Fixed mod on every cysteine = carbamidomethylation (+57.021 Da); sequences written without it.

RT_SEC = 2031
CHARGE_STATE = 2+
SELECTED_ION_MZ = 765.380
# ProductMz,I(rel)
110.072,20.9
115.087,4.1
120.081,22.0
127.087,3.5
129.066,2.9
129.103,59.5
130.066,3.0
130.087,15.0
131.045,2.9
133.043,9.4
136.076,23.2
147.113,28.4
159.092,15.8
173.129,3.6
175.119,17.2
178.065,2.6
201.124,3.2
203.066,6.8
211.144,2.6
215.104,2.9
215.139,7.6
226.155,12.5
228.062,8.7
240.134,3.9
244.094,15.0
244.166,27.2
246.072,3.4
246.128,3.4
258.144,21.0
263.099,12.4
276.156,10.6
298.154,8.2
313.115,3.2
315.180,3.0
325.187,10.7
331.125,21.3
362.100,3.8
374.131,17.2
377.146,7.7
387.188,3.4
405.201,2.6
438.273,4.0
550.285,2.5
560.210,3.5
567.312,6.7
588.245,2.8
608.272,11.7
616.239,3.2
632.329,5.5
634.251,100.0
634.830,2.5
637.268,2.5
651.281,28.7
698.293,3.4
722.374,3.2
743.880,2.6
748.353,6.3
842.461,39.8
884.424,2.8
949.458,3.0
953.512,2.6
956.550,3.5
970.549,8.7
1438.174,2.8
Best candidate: (+43.01)-SDQWKPLNLEEK [99%]
Modified residues: carbamylation on the N-terminus | Formula: C67H104N18O23 | Calculated monoisotopic mass: 1528.7522 Da | From protein: Eukaryotic translation initiation factor 4 gamma 1 (EIF4G1, Q04637) | Observed mass: 1528.745 Da | Order not shown by the fragments: P6-L7, N8-L9
Annotated peaks: 129.103 y1-H2O; 130.087 y1-NH3; 131.045 b1; 147.113 y1; 159.092 imm(W); 228.062 b2-H2O; 246.072 b2; 258.144 y2-H2O; 276.156 y2; 325.187 int PLN; 374.131 b3; 387.188 y3-H2O; 405.201 y3; 438.273 int PLNL; 560.210 b4; 567.312 int PLNLE; 632.329 y5; 842.461 y7; 970.549 y8

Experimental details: Source organism: Homo sapiens. Sample conditions: material: lung tissue; clinical group: adjacent non-tumor lung; method: label-free LC-MS/MS, Q Exactive, basic reversed-phase fractionation; fraction: bRPLC fraction 11. Peptides were generated by digestion with trypsin. Fragmentation type: HCD.